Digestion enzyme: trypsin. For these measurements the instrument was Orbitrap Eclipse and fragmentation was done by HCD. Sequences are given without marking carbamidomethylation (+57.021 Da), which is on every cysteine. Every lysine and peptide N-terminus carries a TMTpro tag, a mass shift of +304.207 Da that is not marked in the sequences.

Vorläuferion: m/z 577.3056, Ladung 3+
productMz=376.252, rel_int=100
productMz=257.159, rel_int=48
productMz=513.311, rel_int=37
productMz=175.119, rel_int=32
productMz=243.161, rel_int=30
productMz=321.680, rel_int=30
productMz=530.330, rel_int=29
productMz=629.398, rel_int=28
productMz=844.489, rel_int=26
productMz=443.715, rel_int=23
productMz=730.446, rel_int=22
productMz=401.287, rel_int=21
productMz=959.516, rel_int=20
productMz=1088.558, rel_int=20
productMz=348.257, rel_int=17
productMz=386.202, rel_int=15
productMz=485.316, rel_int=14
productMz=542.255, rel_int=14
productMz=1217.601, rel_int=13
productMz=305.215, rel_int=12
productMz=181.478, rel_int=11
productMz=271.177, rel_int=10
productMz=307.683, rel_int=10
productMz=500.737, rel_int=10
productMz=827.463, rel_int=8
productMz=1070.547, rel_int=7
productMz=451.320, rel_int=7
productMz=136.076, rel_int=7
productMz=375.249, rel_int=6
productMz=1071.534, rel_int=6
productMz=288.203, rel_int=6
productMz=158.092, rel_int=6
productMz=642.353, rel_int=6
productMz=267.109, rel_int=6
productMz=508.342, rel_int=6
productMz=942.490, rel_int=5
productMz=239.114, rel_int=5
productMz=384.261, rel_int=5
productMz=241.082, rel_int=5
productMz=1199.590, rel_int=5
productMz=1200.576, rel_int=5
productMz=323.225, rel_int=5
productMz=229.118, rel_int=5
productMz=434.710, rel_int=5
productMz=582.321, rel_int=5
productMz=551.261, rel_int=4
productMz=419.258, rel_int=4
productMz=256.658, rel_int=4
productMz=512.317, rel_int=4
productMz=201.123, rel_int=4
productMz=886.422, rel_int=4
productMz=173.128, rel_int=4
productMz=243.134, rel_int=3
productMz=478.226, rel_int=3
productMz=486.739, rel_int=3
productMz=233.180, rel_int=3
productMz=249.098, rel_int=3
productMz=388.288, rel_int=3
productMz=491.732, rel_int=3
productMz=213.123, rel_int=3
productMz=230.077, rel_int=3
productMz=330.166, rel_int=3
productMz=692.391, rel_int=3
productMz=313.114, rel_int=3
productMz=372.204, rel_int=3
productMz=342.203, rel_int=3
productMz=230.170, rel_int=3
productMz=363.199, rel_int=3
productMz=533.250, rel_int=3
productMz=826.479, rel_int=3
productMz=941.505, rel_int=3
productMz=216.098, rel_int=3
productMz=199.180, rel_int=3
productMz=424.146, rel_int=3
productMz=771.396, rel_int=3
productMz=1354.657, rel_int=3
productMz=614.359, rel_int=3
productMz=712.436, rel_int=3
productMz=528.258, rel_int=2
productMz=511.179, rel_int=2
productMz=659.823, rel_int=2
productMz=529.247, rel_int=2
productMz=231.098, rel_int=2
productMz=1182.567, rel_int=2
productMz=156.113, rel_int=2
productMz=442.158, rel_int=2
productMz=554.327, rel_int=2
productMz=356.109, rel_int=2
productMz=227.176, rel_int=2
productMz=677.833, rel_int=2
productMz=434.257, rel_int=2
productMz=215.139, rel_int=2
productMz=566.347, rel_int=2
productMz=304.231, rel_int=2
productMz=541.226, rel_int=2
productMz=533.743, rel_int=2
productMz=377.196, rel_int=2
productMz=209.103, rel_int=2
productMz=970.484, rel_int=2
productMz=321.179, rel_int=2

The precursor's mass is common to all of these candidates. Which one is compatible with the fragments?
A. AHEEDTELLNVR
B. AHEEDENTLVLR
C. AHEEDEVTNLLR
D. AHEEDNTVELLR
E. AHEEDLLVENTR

AHEEDNTVELLR, listed as D. b and y ions that find a matching peak: 16 for A, 17 for B, 18 for C, 24 for D and 16 for E.

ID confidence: 0.99
Fragment matches: 175.119 y(1)+, 288.203 y(2)+, 401.287 y(3)+, 530.330 y(4)+, 629.398 y(5)+, 730.446 y(6)+, 844.489 y(7)+, 959.516 y(8)+, 1088.558 y(9)+, 1217.601 y(10)+, 1354.657 y(11)+, 677.833 y(11)++, 376.252 b(1)+, 513.311 b(2)+, 257.159 b(2)++, 642.353 b(3)+, 321.680 b(3)++, 771.396 b(4)+, 386.202 b(4)++, 886.422 b(5)+, 443.715 b(5)++, 500.737 b(6)++, 551.261 b(7)++, 1200.576 b(8)+, 158.092 y(1)-NH3+, 271.177 y(2)-NH3+, 384.261 y(3)-NH3+, 512.317 y(4)-H2O+, 712.436 y(6)-H2O+, 826.479 y(7)-H2O+, 827.463 y(7)-NH3+, 941.505 y(8)-H2O+, 942.490 y(8)-NH3+, 1070.547 y(9)-H2O+, 1071.534 y(9)-NH3+, 1199.590 y(10)-H2O+, 377.196 b(4)-H2O++, 434.710 b(5)-H2O++, 491.732 b(6)-H2O++, 542.255 b(7)-H2O++, 1182.567 b(8)-H2O+, 348.257 a(1)+, 485.316 a(2)+, 614.359 a(3)+, 173.128 internal TV-CO, 199.180 internal LL-CO, 201.123 internal TV, 215.139 internal EL-CO, 216.098 internal NT, 227.176 internal LL, 229.118 internal VE, 230.077 internal DN, 239.114 internal HE-CO, 243.134 internal EL, 249.098 internal HE-H2O, 267.109 internal HE, 330.166 internal TVE, 342.203 internal VEL, 511.179 internal HEED, 305.215 whole tag